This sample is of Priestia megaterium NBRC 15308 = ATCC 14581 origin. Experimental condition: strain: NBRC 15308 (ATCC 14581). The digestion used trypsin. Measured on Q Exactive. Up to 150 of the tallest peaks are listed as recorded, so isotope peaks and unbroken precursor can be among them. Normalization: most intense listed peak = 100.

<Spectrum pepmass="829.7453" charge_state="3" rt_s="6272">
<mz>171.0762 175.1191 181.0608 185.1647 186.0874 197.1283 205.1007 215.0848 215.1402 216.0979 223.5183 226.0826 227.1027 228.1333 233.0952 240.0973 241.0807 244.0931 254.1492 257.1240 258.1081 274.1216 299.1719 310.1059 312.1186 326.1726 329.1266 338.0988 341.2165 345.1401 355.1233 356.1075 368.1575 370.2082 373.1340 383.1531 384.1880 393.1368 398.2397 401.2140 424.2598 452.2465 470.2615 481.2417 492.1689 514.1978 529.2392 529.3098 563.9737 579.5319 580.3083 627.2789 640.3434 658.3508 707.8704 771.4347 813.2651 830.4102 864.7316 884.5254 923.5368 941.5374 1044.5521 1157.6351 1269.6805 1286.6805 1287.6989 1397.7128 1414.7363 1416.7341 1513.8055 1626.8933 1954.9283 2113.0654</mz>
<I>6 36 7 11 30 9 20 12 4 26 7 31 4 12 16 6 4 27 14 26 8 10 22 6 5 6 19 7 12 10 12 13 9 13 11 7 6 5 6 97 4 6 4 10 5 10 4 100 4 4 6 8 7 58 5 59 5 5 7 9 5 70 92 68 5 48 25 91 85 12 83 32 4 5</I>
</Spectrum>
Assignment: MTNEEAGQLVQELCGLIEKPER (prob. 99%)
Mods: none; Elemental formula: C104H175N29O37S2; Calculated mass: 2486.2145 Da; Precursor mass error: -0.2 ppm
Ion assignments:
529.3098,y4
401.2140,y3
1044.5521,y9
1397.7128,y12-NH3
1414.7363,y12
1513.8055,y13
941.5374,y8
1157.6351,y10
771.4347,y6
658.3508,y5
1286.6805,y11
175.1191,y1
1626.8933,y14
226.0826,internal NE-H2O
186.0874,internal GQ
244.0931,internal NE
216.0979,internal TN
257.1240,internal AGQ
299.1719,internal GQL
205.1007,a2
329.1266,b3-H2O
233.0952,b2
370.2082,internal AGQL
355.1233,internal NEE-H2O
215.0848,b2-H2O
228.1333,internal VQ
341.2165,internal QLV
373.1340,internal NEE
345.1401,internal TNE
274.1216,internal LCG
884.5254,y7
258.1081,internal QE
640.3434,y5-H2O
398.2397,internal GQLV
384.1880,y3-NH3
240.0973,internal QE-H2O
707.8704,y12²⁺
923.5368,y8-H2O
470.2615,internal LVQE
227.1027,internal PE